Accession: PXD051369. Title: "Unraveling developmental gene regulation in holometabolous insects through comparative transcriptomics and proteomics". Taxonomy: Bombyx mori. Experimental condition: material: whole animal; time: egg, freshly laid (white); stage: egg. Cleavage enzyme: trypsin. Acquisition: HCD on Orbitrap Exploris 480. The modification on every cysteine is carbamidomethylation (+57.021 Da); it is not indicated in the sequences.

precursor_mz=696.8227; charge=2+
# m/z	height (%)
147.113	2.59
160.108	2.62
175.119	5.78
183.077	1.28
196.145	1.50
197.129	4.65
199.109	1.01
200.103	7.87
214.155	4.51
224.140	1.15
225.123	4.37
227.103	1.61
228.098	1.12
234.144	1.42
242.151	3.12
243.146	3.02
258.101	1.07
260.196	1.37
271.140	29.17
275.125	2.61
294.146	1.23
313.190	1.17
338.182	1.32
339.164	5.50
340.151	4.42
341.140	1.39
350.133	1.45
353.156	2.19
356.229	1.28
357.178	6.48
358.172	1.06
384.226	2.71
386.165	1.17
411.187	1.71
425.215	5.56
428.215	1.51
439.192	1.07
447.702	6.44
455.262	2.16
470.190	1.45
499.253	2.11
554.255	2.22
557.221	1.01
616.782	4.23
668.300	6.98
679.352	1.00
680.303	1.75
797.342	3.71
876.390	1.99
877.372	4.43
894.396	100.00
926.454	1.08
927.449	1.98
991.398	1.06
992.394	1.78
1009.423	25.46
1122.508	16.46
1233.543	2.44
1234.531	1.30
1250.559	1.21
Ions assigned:
y1 +R	175.12
y2 +Y	338.18
y3 +S	425.22
y4 +E	554.26
y5 +N	668.30
y6 +E	797.34
y7 +P	894.40
y7^2+	447.70
y8 +D	1009.42
y9 +L	1122.51
y10 +Q	1250.56
b3 +AAQ	271.14
b4 +L	384.23
b5 +D	499.25
y7-18	876.39
y7-17	877.37
y7-17^2+	439.19
y8-17	992.39
y10-17	1233.54
y10-18^2+	616.78
a3	243.15
a4	356.23
PE-28 internal	199.11
AQ internal	200.10
QL-28 internal	214.16
PE internal	227.10
QL internal	242.15
AQL internal	313.19
QLD internal	357.18
AQLD internal	428.22
PENE internal	470.19
PENES internal	557.22
Likeliest peptide: AAQLDPENESYR
Conf.: 0.99
Could also be: nothing close
PTMs: none
Monoisotopic mass: 1391.6317 Da
Error: -0.6 ppm
Explained intensity: 82%
Cleavages seen: 10 of 11
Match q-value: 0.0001
Source protein: SGTA homodimerisation domain-containing protein (A0A8R2DLT3)
Protein's organism: Bombyx mori
Measured neutral mass: 1391.631 Da